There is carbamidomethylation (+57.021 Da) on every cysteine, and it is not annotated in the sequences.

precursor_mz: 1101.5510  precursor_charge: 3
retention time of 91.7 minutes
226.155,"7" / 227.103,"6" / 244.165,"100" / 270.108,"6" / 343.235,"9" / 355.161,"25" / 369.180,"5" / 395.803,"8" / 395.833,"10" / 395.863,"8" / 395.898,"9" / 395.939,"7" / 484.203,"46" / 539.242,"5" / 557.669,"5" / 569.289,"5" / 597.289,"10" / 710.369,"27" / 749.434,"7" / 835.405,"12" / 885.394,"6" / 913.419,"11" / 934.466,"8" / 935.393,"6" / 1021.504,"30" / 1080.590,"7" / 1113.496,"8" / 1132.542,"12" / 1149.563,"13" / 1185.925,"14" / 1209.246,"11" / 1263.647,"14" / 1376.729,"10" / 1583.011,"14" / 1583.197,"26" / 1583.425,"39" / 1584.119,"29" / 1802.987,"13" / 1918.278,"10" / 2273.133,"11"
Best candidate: GETVNETSIAESLPEQEILIQSVMETMVPK
Certainty: 0.60
Other contenders: anything else (0.40)
Measured neutral mass: 3301.631 Da
Fragment ions:
244.17 y_2
343.24 y_3
835.41 y_7
934.47 y_8
1021.50 y_9
1149.56 y_10
226.16 y_2-H2O
1132.54 y_10-NH3
270.11 b_3-H2O
369.18 b_4-H2O
484.20 b_5-NH3
913.42 b_9-H2O
1113.50 b_11-H2O
227.10 internal PE
355.16 internal PEQ
597.29 internal PEQEI
710.37 internal PEQEIL

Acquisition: The specimen is from Schistosoma mansoni. Sample conditions: material: esophageal fragment; time: adult, 45 days after mouse infection. Digestion enzyme: trypsin.